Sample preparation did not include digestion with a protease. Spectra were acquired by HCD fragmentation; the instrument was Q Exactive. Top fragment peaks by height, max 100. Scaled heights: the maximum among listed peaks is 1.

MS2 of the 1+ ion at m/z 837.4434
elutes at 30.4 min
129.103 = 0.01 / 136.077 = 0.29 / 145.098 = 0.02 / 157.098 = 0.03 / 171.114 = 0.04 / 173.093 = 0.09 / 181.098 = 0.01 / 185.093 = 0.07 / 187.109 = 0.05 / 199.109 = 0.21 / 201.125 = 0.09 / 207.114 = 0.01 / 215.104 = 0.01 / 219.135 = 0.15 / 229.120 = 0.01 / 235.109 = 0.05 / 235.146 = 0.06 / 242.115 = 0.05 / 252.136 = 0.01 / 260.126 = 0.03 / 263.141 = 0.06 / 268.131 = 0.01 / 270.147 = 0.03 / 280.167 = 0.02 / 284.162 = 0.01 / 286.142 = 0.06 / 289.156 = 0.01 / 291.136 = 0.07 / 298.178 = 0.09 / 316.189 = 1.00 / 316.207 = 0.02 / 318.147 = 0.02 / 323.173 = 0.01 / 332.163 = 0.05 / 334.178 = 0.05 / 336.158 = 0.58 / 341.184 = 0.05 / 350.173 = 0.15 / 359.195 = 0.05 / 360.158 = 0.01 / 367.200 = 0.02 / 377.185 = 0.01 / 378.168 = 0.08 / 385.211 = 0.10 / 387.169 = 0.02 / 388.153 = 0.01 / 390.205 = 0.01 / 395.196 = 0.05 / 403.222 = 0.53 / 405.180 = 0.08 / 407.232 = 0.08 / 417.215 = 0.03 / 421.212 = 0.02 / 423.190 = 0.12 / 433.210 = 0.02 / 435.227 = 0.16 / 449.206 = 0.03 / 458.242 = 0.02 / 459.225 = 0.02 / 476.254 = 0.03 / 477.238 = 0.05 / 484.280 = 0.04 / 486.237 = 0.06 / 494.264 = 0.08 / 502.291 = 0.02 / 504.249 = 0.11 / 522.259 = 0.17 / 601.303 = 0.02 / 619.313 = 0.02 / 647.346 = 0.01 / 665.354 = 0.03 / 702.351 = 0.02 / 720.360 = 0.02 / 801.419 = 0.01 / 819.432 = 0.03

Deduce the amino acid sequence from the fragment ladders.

The precursor at m/z 837.4434 with charge 1+ has a neutral mass of 836.436 Da.

The y series goes from the C-terminus, and its starting value is water plus a proton (19.018):
y2 219.135: +200.117 = possibly L/I + S, or T + V
y3 316.189: +97.054 = P
y4 403.222: +87.033 = S
y5 502.291: +99.069 = V
y6 665.354: +163.063 = Y
How far from the last y ion to MH+? 172.09 = possibly A + T

b ions read from the N-terminal end; the starting point is a proton (1.007):
b2 173.093: +172.086 = possibly A + T
b3 336.158: +163.065 = Y
b4 435.227: +99.069 = V
b5 522.259: +87.032 = S
b6 619.313: +97.054 = P
b7 720.360: +101.047 = T
Whole peptide (MH+, less water) minus the last b ion: 99.07 = V

Sequence with mass gaps: <172.086>YVSPTV.

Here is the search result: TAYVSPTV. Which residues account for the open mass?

The gap of 172.086 is TA, calculated 172.085.
Total: 836.428 Da calculated, 836.436 Da from the precursor.

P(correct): 99%
Identified fragments: 316.189 is y3 | 336.158 is b3 | 403.222 is y4 | 136.077 is immonium Y | 199.109 is int. PT | 522.259 is b5 | 435.227 is b4 | 219.135 is y2 | 350.173 is int. YVS | 504.249 is b5-H2O | 385.211 is y4-H2O | 298.178 is y3-H2O | 173.093 is b2 | 201.125 is y2-H2O | 494.264 is a5 | 407.232 is a4 | 185.093 is int. SP | 235.146 is int. YV-CO | 263.141 is int. YV | 286.142 is int. SPT | 187.109 is int. VS | 332.163 is int. YVS-H2O | 235.109 is int. AY | 334.178 is int. AYV | 171.114 is int. PT-CO | 484.280 is y5-H2O | 157.098 is int. SP-CO | 665.354 is y6 | 819.432 is prec-H2O | 417.215 is b4-H2O | 502.291 is y5 | 619.313 is b6 | 601.303 is b6-H2O | 702.351 is b7-H2O | 720.360 is b7 | 145.098 is a2 | 421.212 is int. AYVS | 268.131 is int. SPT-H2O | 284.162 is int. VSP | 181.098 is int. PT-H2O | 647.346 is y6-H2O | 207.114 is int. AY-CO